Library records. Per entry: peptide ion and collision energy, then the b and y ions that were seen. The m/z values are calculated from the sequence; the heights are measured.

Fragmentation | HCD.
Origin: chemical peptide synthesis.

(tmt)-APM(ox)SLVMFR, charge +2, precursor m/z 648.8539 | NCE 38
175.119 51 y1
301.207 100 b1
322.187 7 y2
398.260 2 b2
453.228 7 y3
498.754 3 y8 2+
545.295 3 b3
552.296 5 y4
632.328 8 b4
665.380 14 y5
745.412 6 b5
752.412 11 y6
844.480 5 b6
975.520 2 b7
996.501 4 y8

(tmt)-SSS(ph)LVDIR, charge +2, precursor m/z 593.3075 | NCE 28
175.119 9 y1
288.203 100 y2
317.202 2 b1
403.230 4 y3
404.234 3 b2
615.382 4 y5
898.412 16 b6

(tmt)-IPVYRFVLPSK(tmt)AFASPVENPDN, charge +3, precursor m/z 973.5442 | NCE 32
133.061 3 y1
248.088 10 y2
343.254 67 b1
345.140 100 y3
429.774 4 b5 2+
459.183 17 y4
539.375 1 b3
552.842 3 b7 2+
588.226 2 y5
609.384 6 b8 2+
702.439 1 b4
784.347 6 y7
871.379 2 y8
880.055 3 b11 2+
915.574 4 b12 2+
989.108 6 b13 2+
1024.627 10 b14 2+
1068.143 14 b15 2+
1166.203 7 b17 2+
1217.761 3 b8
1230.725 11 b18 2+
1287.746 18 b19 2+

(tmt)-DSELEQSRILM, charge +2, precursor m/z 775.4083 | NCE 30
150.058 7 y1
263.142 21 y2
345.197 82 b1
376.226 2 y3
432.229 16 b2
532.328 5 y4
561.272 51 b3
587.799 100 b8 2+
619.360 9 y5
644.341 40 b9 2+
674.356 36 b4
700.883 71 b10 2+
747.418 27 y6
803.398 42 b5
876.461 7 y7
931.457 14 b6
989.545 13 y8
1018.489 5 b7
1118.587 4 y9
1205.620 24 y10

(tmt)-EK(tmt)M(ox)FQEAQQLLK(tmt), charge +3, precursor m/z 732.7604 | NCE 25
358.739 5 b2 2+
359.213 9 b1
365.755 3 y4 2+
376.276 74 y1
429.784 6 y5 2+
432.257 7 b3 2+
489.360 100 y2
505.791 8 b4 2+
529.824 3 y7 2+
569.820 24 b5 2+
602.444 71 y3
634.341 49 b6 2+
669.860 61 b7 2+
730.502 62 y4
733.889 91 b8 2+
797.919 84 b9 2+
854.461 79 b10 2+
858.561 35 y5
911.003 34 b11 2+
919.534 7 y11 2+
929.598 33 y6
1058.641 16 y7
1138.633 5 b5
1267.676 5 b6
1338.713 8 b7
1466.771 5 b8

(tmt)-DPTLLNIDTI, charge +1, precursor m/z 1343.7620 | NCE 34
233.150 1 y2
345.197 100 b1
442.250 7 b2
543.298 45 b3
656.382 83 b4
769.466 64 b5
883.509 75 b6
996.593 20 b7
999.572 3 y9
1111.620 33 b8
1212.667 7 b9

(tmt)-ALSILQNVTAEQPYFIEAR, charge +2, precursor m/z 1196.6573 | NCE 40
175.119 23 y1
246.156 32 y2
301.207 67 b1
375.199 6 y3
414.291 49 b2
488.283 5 y4
501.323 100 b3
614.407 53 b4
635.351 7 y5
727.492 36 b5
798.414 3 y6
855.550 24 b6
895.467 23 y7
969.593 21 b7
1023.526 17 y8
1068.661 10 b8
1152.568 6 y9
1169.709 5 b9
1223.605 10 y10
1240.746 2 b10
1324.653 17 y11
1369.789 4 b11
1423.722 8 y12
1497.847 2 b12
1537.765 11 y13
1665.823 9 y14
1778.907 11 y15
1891.991 3 y16
1979.023 4 y17

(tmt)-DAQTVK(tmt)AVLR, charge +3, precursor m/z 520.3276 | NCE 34
175.119 100 y1
288.203 7 y2
345.197 36 b1
387.271 5 y3
408.287 5 y5 2+
416.234 15 b2
457.821 6 y6 2+
458.309 13 y4
508.345 6 y7 2+
544.293 26 b3
551.337 61 b6 2+
572.374 7 y8 2+
586.856 81 b7 2+
607.893 59 y9 2+
636.390 68 b8 2+
645.341 26 b4
692.932 38 b9 2+
744.409 16 b5
815.566 8 y5
914.635 4 y6
1172.704 6 b7